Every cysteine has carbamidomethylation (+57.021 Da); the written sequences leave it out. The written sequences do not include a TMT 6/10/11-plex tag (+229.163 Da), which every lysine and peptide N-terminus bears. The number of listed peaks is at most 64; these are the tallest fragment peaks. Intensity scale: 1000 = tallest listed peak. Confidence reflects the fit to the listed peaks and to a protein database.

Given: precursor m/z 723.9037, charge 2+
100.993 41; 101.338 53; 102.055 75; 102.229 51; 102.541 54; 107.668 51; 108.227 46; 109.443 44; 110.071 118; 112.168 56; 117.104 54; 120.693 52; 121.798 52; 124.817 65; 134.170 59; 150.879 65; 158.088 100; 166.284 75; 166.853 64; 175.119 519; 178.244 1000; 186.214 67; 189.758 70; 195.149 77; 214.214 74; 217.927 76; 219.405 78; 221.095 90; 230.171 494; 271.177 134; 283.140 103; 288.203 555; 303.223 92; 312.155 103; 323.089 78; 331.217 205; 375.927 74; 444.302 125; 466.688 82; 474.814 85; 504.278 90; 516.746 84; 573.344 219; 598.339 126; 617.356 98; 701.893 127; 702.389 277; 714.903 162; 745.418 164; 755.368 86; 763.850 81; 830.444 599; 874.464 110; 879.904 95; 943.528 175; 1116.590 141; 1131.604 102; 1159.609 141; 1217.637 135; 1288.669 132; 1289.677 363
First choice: TLEEQISEIR [confident, 99%]
Mods: only the fixed ones; Molecular formula: C59[13C]4H108N15[15N]O22; Calculated monoisotopic mass: 1445.7929 Da; Precursor mass error: -0.0 ppm; Matched intensity: 51%; Bonds covered: 8 of 9; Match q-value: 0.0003; Taxon: Homo sapiens; Measured neutral mass: 1445.793 Da; Order taken from the database: S7-E8
Peaks accounted for:
ion	m/z
y1	175.119
y2	288.203
y4	504.278
y5	617.356
y6	745.418
y7	874.464
y9	1116.590
b1	331.217
b2	444.302
b3	573.344
b4	702.389
b5	830.444
b6	943.528
b8	1159.609
y2-NH3	271.177
a1	303.223
a8	1131.604
precursor-H2O++	714.903
imm E	102.055
whole tag	230.171

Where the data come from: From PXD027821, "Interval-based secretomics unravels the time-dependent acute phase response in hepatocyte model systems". Source organism: Homo sapiens. Conditions of this sample: material: secretome (cell culture supernatant). Cleavage enzyme: trypsin. Data acquired on Q Exactive.